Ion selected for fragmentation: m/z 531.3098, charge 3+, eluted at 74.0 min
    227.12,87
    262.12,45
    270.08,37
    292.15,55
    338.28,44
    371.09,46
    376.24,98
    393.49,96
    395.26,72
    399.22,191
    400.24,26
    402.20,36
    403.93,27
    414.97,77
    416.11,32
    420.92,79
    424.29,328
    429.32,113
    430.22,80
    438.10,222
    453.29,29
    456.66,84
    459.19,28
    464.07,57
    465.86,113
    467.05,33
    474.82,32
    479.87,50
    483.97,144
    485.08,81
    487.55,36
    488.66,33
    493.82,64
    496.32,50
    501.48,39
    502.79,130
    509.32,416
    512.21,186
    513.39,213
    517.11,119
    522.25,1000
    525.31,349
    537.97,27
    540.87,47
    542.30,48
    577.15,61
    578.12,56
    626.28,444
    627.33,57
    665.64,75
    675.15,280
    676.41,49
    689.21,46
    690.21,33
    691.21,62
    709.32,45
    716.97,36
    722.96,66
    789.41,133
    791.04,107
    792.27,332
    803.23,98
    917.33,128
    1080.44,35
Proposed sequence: [TMT6plex]-LLGLYQYLHSR - very strong
Modified residues: a TMT 6/10/11-plex tag on the N-terminus
Formula: C72[13C]4H119N18[15N]O18
Theoretical neutral mass: 1590.9085 Da
Error: -0.6 ppm
Explained intensity: 38%
Bond coverage: 8 of 10
Taxon: Mus musculus
Order not fixed by the main ion series: L1-G3
Matched peaks:
b4 626.28
prec-H2O+++ 525.31
y5 675.15
b2-H2O 438.10
b3 513.39
y3 399.22
y4 512.21
y7++ 483.97
b5 789.41
b6 917.33
y6 803.23
b5++ 395.26
b4 isotope 627.33
b10++ 709.32
y2 262.12
y5++ 338.28
y6++ 402.20
b7 1080.44
b6++ 459.19
y3 isotope 400.24

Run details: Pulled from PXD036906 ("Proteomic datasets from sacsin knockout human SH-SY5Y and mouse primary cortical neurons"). This sample is of Mus musculus origin. The proteins had been digested by trypsin. Spectra were acquired by CID fragmentation. Fragment tolerance: 0.5 m/z.